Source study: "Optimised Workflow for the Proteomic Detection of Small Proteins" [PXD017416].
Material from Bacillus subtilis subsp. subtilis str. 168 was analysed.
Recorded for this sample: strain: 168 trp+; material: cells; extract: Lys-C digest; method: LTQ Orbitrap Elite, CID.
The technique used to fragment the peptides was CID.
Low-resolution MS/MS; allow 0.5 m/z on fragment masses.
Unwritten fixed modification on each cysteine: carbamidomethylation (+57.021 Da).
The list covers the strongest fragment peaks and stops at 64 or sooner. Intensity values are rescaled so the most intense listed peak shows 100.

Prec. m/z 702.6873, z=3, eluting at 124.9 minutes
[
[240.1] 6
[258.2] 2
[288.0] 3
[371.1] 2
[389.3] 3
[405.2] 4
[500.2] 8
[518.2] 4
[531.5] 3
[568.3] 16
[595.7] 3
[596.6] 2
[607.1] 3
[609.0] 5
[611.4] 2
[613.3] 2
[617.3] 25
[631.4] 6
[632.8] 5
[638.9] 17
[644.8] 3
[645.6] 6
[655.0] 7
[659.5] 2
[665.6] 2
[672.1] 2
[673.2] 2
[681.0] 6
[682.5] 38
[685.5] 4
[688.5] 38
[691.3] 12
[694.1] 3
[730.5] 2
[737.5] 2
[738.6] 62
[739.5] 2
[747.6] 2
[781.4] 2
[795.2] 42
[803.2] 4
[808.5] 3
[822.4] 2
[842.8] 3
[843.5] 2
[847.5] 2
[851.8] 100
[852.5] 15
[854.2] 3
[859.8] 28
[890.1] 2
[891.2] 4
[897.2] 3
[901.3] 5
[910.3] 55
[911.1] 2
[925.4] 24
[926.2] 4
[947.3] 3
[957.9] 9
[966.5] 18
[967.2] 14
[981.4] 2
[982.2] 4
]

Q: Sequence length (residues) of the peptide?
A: 18 residues long.

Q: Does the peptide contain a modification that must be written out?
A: Yes, this peptide carries carbamylation on the N-terminus.

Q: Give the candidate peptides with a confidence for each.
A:
1. [Carbamyl]-MLTEIGEVENAEPYIRAK [0.90]

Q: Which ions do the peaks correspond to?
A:
288.0  b2
389.3  b3
500.2  b4-18
518.2  b4
531.5  y9(2+)
613.3  b5-18
631.4  b5
638.9  y17-18(3+)
645.6  y11(2+)
688.5  b6
738.6  y13(2+)
747.6  y6
795.2  y14(2+)
859.8  y15(2+)
910.3  y16(2+)
957.9  y17-18(2+) or y17-17(2+)
966.5  y17(2+)

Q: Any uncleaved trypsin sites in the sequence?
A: Missed cleavages: 1; C-terminal to R16.

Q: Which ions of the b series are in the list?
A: b2, b3, b4, b5 and b6.